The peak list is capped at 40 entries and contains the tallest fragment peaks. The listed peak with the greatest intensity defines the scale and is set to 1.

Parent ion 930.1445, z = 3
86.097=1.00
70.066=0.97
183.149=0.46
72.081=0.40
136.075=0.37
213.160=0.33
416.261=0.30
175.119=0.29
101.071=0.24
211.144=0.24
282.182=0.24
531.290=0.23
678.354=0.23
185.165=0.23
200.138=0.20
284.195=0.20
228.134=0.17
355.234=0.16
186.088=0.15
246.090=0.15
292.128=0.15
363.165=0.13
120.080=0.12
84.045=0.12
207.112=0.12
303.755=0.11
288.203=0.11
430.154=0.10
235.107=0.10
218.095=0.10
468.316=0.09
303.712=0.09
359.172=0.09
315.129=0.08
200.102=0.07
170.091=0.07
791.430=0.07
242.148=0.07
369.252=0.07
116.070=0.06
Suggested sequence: LVAALDDQVGQEDPIAYQALFDQLR (prob. 90%)
PTMs: none | Chemical formula: C124H194N32O41 | Monoisotopic mass: 2787.4079 Da | Neutral mass: 2787.412 Da | Residues the ladder does not order: L1-V2, D6-A19
Fragment ions:
86.097=1.00 (imm L/I)
70.066=0.97 (imm P)
183.149=0.46 (PI-CO internal)
72.081=0.40 (imm V)
136.075=0.37 (imm Y)
213.160=0.33 (b2)
416.261=0.30 (y3)
175.119=0.29 (y1)
101.071=0.24 (imm Q)
211.144=0.24 (PI internal)
282.182=0.24 (PIA internal)
531.290=0.23 (y4)
678.354=0.23 (y5)
185.165=0.23 (a2)
200.138=0.20 (QV-CO internal)
284.195=0.20 (b3)
228.134=0.17 (QV internal)
355.234=0.16 (b4)
186.088=0.15 (GQ internal)
246.090=0.15 (none)
292.128=0.15 (YQ internal)
363.165=0.13 (AYQ internal)
120.080=0.12 (imm F)
84.045=0.12 (imm E-H2O)
207.112=0.12 (AY-CO internal)
303.755=0.11 (none)
288.203=0.11 (y2)
430.154=0.10 (GQED internal)
235.107=0.10 (AY internal)
218.095=0.10 (none)
468.316=0.09 (b5)
303.712=0.09 (none)
359.172=0.09 (none)
315.129=0.08 (GQE internal)
200.102=0.07 (QA internal)
170.091=0.07 (none)
791.430=0.07 (y6)
242.148=0.07 (QL internal)
369.252=0.07 (none)
116.070=0.06 (none)

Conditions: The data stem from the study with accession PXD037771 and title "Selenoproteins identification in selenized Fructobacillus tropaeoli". The sample is from Fructobacillus tropaeoli. The sample: strain: CRL 2034; material: cell-free extract; medium: MRSf; time: 24 h growth; extract: size-exclusion chromatography selenium peak fraction, trypsin digest. The digesting enzyme was trypsin. The instrument was Q Exactive HF, and the fragmentation method was HCD.